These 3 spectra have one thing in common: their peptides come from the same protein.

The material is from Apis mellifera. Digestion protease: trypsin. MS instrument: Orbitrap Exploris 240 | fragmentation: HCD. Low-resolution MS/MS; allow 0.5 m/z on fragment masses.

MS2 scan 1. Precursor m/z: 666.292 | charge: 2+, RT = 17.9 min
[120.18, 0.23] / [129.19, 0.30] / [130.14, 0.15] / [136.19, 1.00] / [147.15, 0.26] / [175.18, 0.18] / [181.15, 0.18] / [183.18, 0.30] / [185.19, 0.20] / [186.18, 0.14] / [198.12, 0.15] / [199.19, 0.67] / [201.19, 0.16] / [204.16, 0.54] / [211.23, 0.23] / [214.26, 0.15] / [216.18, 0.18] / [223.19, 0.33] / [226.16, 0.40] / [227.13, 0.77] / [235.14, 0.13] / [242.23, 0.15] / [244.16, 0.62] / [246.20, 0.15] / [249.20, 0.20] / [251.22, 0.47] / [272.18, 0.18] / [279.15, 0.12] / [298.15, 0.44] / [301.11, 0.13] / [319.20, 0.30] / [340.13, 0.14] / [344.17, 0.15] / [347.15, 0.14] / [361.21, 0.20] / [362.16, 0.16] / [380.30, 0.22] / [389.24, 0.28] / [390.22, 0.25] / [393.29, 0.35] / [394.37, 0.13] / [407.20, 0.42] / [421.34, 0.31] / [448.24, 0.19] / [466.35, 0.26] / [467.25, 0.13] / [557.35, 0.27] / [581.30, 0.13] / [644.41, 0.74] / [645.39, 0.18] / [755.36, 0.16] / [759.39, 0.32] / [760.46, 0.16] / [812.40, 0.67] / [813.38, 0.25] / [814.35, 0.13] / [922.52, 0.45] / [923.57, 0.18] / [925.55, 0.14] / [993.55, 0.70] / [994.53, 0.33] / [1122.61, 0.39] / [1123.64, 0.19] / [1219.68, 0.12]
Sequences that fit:
* QDYIGSSDFDGK (confidence 0.99)
Fragment ions:
immonium Y	136.19
b2-17	227.13
y8	812.40
b2	244.16
y2	204.16
b3	407.20
b2-18	226.16
y1-18	129.19
y3	319.20
b3-18	389.24
y1	147.15
y4	466.35
y8 M+1	813.38
immonium F	120.18
y4-18	448.24
a2	216.18
y7	755.36
y9	925.55
y5	581.30
y3-18	301.11

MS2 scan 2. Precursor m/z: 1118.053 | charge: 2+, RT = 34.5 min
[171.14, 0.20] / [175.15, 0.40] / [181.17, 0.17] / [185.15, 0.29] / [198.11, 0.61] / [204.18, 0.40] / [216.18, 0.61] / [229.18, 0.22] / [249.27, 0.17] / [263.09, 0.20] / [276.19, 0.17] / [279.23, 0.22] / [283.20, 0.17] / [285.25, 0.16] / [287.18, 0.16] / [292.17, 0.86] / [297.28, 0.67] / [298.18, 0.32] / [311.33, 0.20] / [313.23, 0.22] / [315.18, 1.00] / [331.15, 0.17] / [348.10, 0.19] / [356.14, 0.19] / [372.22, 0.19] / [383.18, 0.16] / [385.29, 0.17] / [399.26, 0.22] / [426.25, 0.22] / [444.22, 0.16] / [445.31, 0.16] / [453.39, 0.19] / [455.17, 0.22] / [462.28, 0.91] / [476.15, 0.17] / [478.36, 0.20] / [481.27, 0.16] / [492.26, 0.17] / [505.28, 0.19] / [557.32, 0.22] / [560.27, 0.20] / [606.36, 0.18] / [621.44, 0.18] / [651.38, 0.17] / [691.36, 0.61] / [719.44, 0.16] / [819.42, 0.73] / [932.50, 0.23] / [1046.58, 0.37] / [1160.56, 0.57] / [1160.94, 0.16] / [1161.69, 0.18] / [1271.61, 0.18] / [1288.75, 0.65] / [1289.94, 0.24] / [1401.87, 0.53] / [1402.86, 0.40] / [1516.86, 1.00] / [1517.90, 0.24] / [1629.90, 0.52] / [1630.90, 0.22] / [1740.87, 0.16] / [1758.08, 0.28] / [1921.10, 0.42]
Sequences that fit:
* NTVYQIDLQNNLQNDSVTR (confidence 0.99)
Fragment ions:
y13	1516.86
b3	315.18
y4	462.28
y7	819.42
b3-18	297.28
y11	1288.75
b2-18	198.11
b2	216.18
y6	691.36
y10	1160.56
y12	1401.87
y14	1629.90
y16	1921.10
y1	175.15
y12 M+1	1402.86
y9	1046.58
y15	1758.08
y11 M+1	1289.94
y13 M+1	1517.90
y8	932.50
y14 M+1	1630.90
b4	478.36
y5-17	560.27
y11-17	1271.61
b5	606.36
y2	276.19
b6	719.44
a3	287.18
y15-17	1740.87
y4-17	445.31
y4-18	444.22

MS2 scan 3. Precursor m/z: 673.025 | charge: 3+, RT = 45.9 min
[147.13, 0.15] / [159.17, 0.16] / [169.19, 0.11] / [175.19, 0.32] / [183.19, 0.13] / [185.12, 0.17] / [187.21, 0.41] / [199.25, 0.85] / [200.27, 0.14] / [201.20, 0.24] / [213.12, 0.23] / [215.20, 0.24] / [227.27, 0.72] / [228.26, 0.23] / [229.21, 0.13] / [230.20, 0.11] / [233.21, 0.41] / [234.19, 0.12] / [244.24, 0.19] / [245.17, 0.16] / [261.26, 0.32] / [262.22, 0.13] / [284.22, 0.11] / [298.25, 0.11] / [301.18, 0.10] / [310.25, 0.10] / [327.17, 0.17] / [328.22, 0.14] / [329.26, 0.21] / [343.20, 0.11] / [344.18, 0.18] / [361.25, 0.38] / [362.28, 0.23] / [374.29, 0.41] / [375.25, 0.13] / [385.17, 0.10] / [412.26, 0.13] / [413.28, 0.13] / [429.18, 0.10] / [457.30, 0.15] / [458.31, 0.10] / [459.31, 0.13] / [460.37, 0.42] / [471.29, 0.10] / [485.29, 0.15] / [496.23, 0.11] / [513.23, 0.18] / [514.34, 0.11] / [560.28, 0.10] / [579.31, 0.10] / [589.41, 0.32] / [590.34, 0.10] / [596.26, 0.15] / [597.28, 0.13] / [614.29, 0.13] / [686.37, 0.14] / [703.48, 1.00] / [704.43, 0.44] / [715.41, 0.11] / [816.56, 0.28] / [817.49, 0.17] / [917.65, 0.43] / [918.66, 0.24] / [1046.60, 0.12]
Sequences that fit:
* LLFITPDNGETINEVSVR (confidence 0.99)
Fragment ions:
y6	703.48
a2	199.25
b2	227.27
y6 M+1	704.43
y8	917.65
y4	460.37
b3	374.29
y3	361.25
y1	175.19
y5	589.41
y7	816.56
y8 M+1	918.66
y7 M+1	817.49
y6-17	686.37
b3 M+1	375.25
y8^2 or a4	459.31
y9	1046.60
y5 M+1	590.34

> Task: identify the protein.
Sortilin-related receptor (408987, A0A7M7H280).